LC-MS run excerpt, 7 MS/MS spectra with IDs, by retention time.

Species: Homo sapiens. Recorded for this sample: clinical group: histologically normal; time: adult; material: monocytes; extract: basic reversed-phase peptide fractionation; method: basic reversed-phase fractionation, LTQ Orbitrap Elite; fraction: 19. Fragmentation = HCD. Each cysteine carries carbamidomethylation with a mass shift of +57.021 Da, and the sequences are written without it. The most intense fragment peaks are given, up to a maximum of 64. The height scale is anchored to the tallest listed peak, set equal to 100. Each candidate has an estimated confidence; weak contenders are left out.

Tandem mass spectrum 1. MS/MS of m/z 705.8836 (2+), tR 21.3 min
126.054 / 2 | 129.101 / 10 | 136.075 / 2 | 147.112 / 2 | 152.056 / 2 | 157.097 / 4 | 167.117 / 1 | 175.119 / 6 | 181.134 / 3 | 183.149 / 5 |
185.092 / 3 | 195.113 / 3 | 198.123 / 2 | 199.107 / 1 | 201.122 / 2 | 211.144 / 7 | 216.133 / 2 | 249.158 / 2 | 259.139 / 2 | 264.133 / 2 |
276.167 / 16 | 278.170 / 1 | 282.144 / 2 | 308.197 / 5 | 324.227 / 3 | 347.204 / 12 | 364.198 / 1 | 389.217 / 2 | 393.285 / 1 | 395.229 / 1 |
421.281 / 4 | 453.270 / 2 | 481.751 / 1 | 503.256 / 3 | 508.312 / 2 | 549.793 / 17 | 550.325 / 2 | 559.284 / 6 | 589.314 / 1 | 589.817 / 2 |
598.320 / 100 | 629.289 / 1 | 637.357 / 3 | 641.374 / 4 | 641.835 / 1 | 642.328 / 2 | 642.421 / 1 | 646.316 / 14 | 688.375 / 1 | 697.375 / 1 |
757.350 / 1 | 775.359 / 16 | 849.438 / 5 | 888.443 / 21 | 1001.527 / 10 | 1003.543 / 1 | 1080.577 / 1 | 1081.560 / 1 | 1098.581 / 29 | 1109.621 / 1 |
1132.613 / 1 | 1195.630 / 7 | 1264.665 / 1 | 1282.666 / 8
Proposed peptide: KSPPLLESPDATR - 0.99
Mods: none
Ion assignments:
157.097 int SP-CO
167.117 int PP-CO
175.119 y1
183.149 int PL-CO
185.092 int SP
195.113 int PP
198.123 b2-H2O
199.107 b2-NH3
211.144 int PL
216.133 b2
259.139 y2-NH3
264.133 int SPP-H2O
276.167 y2
282.144 int SPP
308.197 int PPL
324.227 int PLL
347.204 y3
395.229 int SPPL
421.281 int PPLL
453.270 int PLLE
549.793 y10^2
550.325 int PPLLE
559.284 y5
589.314 y11-H2O^2
598.320 y11^2
629.289 y6-NH3
637.357 int PPLLES
641.835 y12^2
646.316 y6
697.375 precursor-NH3^2
757.350 y7-H2O
775.359 y7
888.443 y8
1001.527 y9
1080.577 y10-H2O
1081.560 y10-NH3
1098.581 y10
1195.630 y11
1264.665 y12-H2O
1282.666 y12

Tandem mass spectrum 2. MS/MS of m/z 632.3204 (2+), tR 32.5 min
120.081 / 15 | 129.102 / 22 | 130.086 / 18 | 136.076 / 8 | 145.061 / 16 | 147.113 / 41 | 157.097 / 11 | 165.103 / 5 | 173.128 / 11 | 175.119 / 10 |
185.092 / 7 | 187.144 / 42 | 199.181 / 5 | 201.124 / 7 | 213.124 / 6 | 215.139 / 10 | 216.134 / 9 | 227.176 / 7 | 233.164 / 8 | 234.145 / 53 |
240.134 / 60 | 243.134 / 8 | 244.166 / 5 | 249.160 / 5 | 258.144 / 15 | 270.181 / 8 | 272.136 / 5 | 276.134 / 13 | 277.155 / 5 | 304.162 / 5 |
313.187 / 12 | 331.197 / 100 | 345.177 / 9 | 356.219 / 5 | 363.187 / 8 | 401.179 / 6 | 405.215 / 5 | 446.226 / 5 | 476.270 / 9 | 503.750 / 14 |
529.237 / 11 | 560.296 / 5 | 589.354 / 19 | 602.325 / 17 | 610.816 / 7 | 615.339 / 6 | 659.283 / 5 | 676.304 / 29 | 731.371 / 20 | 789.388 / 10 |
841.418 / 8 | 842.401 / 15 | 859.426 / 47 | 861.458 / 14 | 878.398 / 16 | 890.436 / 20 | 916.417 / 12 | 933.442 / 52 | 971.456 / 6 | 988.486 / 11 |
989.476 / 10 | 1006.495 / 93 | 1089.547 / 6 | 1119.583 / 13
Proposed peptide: (carb)-TIFQERDPSK - 0.99
Mods: carbamylation on the N-terminus
Ion assignments:
120.081 imm F
129.102 y1-H2O
130.086 y1-NH3
145.061 b1
147.113 y1
157.097 int PS-CO
185.092 int PS
216.134 y2-H2O
234.145 y2
240.134 b2-H2O
258.144 b2
272.136 int RD
276.134 int FQ
313.187 y3-H2O
331.197 y3
401.179 int ERD
405.215 b3
446.226 y4
503.750 y8^2
529.237 int QERD
560.296 y9^2
602.325 y5
731.371 y6
841.418 y7-H2O
842.401 y7-NH3
859.426 y7
916.417 b7-NH3
933.442 b7
988.486 y8-H2O
989.476 y8-NH3
1006.495 y8
1119.583 y9

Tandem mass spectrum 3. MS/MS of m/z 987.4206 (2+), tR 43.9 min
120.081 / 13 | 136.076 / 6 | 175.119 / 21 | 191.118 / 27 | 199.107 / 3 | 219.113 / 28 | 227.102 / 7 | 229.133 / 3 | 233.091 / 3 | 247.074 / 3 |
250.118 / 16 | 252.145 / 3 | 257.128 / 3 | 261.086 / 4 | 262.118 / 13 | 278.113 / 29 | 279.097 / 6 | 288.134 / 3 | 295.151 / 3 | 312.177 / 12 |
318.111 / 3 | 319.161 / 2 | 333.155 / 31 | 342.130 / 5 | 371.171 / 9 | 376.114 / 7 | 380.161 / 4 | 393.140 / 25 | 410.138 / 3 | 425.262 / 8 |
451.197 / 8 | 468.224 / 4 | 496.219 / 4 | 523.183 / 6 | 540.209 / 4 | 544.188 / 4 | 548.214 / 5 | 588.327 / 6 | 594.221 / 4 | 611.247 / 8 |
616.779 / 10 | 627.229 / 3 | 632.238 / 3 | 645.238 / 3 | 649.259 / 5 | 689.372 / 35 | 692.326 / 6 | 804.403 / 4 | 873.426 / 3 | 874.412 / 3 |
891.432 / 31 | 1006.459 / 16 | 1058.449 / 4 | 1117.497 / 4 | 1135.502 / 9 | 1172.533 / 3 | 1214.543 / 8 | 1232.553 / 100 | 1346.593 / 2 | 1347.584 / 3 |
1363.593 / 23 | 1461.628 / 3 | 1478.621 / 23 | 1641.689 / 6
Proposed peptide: AFNYDMPEDSDTYLHR - 0.99
Mods: none
Ion assignments:
120.081 imm F
136.076 imm Y
175.119 y1
191.118 a2
199.107 int PE-CO
219.113 b2
227.102 int PE
247.074 int DM
250.118 int NY-CO
262.118 int FN
278.113 int NY
279.097 int YD
295.151 y2-NH3
312.177 y2
333.155 b3
342.130 int PED
393.140 int NYD
410.138 int YDM
425.262 y3
468.224 a4
496.219 b4
540.209 int FNYD
544.188 int PEDSD
588.327 y4
594.221 b5-NH3
611.247 b5
616.779 y10^2
645.238 int PEDSDT
689.372 y5
804.403 y6
873.426 y7-H2O
874.412 y7-NH3
891.432 y7
1006.459 y8
1117.497 y9-H2O
1135.502 y9
1214.543 y10-H2O
1232.553 y10
1363.593 y11
1478.621 y12
1641.689 y13

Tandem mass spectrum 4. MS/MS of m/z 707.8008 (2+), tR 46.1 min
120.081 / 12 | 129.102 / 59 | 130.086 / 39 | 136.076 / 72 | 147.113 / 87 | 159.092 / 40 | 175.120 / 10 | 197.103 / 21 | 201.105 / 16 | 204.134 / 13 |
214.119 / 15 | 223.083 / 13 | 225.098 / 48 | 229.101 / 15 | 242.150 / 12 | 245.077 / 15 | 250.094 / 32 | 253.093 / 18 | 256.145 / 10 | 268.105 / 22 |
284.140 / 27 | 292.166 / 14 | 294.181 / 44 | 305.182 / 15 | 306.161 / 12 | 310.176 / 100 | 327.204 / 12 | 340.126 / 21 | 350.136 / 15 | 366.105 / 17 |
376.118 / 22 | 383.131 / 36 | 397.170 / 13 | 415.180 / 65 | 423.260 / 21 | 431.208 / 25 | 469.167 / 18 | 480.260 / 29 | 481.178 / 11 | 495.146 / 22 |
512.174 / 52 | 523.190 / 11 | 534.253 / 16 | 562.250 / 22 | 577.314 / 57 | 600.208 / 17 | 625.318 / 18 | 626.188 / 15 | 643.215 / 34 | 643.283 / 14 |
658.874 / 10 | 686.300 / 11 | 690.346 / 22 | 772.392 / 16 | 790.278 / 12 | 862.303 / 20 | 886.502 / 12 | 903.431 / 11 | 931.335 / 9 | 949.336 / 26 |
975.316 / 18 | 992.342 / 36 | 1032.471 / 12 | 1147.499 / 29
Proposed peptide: (carb)-SHDEMFSDIYK - 0.99
Mods: carbamylation on the N-terminus
Ion assignments:
120.081 imm F
129.102 y1-H2O
130.086 y1-NH3
136.076 imm Y
147.113 y1
250.094 b2-H2O
268.105 b2
292.166 y2-H2O
310.176 y2
350.136 int FSD
376.118 int DEM
383.131 b3
423.260 y3
481.178 int MFSD
512.174 b4
523.190 int DEMF
625.318 y5
643.215 b5
772.392 y6
790.278 b6
903.431 y7
992.342 b8
1032.471 y8
1147.499 y9

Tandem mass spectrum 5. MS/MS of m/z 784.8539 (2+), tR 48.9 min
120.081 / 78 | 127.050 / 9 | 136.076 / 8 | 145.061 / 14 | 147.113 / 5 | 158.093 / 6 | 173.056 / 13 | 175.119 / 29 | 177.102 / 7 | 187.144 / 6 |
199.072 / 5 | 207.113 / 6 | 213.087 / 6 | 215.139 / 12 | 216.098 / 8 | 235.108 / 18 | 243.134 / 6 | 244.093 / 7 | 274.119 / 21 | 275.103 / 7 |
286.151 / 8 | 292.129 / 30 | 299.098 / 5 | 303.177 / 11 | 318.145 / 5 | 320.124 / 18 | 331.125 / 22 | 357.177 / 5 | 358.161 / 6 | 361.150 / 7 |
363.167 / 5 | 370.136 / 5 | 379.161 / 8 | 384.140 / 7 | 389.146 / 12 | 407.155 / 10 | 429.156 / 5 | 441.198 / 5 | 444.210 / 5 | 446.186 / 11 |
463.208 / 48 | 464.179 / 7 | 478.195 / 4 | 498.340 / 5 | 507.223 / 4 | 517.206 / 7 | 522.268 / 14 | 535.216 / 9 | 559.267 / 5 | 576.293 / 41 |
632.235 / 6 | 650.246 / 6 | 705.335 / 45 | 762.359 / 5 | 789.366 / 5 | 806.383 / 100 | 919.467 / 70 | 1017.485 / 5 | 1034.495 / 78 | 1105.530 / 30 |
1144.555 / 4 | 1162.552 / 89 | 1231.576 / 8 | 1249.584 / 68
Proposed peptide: N(deam)GFSGADLTEICQR - 0.99
Mods: deamidation on N1
Ion assignments:
120.081 imm F
145.061 a2
158.093 y1-NH3
173.056 b2
175.119 y1
187.144 int LT-CO
207.113 int FS-CO
215.139 int LT
216.098 int SGA
235.108 int FS
243.134 int EI
244.093 int GAD
286.151 y2-NH3
292.129 a3
303.177 y2
320.124 b3
331.125 int SGAD
357.177 int GADL
363.167 int FSGA
379.161 a4
389.146 b4-H2O
407.155 b4
446.186 y3-NH3
463.208 y3
464.179 b5
507.223 a6
517.206 b6-H2O
535.216 b6
559.267 y4-NH3
576.293 y4
632.235 b7-H2O
650.246 b7
705.335 y5
806.383 y6
919.467 y7
1034.495 y8
1105.530 y9
1162.552 y10
1231.576 y11-H2O
1249.584 y11

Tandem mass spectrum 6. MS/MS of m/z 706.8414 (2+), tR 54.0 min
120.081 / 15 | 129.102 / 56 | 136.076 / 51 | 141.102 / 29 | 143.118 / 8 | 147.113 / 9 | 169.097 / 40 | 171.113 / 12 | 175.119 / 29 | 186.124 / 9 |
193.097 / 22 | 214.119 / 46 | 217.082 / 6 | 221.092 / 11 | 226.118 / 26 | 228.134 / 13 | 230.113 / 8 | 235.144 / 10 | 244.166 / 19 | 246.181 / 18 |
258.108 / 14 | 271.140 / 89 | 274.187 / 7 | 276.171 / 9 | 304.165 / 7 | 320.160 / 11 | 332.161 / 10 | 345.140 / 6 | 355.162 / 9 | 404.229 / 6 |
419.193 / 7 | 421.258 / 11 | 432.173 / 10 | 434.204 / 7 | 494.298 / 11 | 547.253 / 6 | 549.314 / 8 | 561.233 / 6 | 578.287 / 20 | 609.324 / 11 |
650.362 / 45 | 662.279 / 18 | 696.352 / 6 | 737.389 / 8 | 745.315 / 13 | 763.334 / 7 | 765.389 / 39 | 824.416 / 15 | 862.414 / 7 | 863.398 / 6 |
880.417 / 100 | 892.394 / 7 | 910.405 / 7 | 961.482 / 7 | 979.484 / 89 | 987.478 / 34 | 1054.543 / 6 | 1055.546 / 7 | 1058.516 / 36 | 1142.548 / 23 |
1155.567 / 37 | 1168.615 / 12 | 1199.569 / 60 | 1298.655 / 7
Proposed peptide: (carb)-AVGYVDDTQFVR - 0.99
Mods: carbamylation on the N-terminus
Ion assignments:
120.081 imm F
136.076 imm Y
175.119 y1
186.124 a2
193.097 int GY-CO
214.119 b2
217.082 int DT
221.092 int GY
230.113 int TQ
271.140 b3
274.187 y2
320.160 int VGY
345.140 int DTQ
404.229 y3-NH3
421.258 y3
434.204 b4
549.314 y4
650.362 y5
745.315 b7-H2O
765.389 y6
863.398 y7-NH3
880.417 y7
961.482 y8-H2O
979.484 y8
1142.548 y9
1199.569 y10

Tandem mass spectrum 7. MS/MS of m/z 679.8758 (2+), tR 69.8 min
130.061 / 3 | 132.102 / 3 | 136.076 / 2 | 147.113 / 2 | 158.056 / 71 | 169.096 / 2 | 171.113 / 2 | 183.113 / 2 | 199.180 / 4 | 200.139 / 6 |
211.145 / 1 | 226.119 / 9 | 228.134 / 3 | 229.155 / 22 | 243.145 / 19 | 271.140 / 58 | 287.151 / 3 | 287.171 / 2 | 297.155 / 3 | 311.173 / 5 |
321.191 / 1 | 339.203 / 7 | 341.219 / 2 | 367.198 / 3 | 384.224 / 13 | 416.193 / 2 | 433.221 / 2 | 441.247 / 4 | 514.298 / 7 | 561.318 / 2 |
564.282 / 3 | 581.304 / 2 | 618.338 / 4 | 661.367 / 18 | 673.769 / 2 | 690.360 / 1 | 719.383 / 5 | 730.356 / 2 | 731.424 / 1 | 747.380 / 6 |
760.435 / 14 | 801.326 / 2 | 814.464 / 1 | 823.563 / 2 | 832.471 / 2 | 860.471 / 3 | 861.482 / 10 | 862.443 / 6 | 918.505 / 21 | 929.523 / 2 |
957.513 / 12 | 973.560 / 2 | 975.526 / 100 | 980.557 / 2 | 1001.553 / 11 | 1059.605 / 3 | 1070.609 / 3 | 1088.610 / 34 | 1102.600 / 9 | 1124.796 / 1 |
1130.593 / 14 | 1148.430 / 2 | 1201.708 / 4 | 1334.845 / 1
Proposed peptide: (carb)-NILGGTVFREPI - 0.99
Mods: carbamylation on the N-terminus
Ion assignments:
130.061 a1
132.102 y1
158.056 b1
171.113 int LG
211.145 y2-H2O
228.134 int LGG
229.155 y2
243.145 a2
271.140 b2
341.219 int ILGG
367.198 b3-NH3
384.224 b3
433.221 int FRE
441.247 b4
514.298 y4
581.304 b6-H2O
661.367 y5
760.435 y6
861.482 y7
918.505 y8
957.513 y9-H2O
973.560 a9
975.526 y9
1001.553 b9
1070.609 y10-H2O
1088.610 y10
1102.600 a10
1130.593 b10